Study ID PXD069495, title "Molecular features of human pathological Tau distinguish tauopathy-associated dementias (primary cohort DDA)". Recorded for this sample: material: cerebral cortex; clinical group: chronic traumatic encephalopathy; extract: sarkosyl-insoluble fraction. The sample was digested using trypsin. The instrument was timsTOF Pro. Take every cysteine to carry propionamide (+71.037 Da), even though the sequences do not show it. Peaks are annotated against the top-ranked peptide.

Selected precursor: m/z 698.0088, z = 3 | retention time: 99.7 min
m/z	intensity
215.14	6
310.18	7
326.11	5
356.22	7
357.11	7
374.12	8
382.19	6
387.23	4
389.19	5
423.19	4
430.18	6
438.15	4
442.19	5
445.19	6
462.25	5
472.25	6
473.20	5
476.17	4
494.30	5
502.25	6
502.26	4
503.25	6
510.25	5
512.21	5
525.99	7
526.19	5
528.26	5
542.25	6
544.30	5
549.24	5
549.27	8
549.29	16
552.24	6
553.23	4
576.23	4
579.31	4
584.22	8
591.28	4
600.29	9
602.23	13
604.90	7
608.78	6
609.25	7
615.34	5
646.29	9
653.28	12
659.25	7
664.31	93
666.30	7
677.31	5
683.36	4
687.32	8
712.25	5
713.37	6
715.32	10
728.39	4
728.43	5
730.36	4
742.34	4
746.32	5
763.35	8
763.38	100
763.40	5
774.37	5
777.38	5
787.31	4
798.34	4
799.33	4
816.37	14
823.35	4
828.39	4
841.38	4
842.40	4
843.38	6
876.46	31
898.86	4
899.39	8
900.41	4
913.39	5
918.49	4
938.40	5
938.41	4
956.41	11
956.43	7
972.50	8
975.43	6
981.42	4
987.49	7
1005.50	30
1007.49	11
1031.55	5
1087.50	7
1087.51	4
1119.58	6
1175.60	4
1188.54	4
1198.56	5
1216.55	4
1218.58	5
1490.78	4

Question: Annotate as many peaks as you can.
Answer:
y3: 462.25
y4: 549.29
y5: 664.31
y6: 763.38
y6++: 382.19
y7: 876.46
y8: 1005.50
y8++: 503.25
y10: 1175.60
y13: 1490.78
b4: 473.20
b5: 602.23
b6: 715.32
b7: 816.37
b10: 1087.51
b11: 1216.55
y5-H2O: 646.29
y8-H2O: 987.49
y10-H2O++: 579.31
b5-H2O: 584.22
b7-H2O: 798.34
b8-H2O: 899.39
b9-H2O: 956.43
b11-H2O: 1198.56
a4: 445.19
a6: 687.32
int EDE: 374.12

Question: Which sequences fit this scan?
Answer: DIEDELTTGLELVDSCIR
ID confidence: high, 99%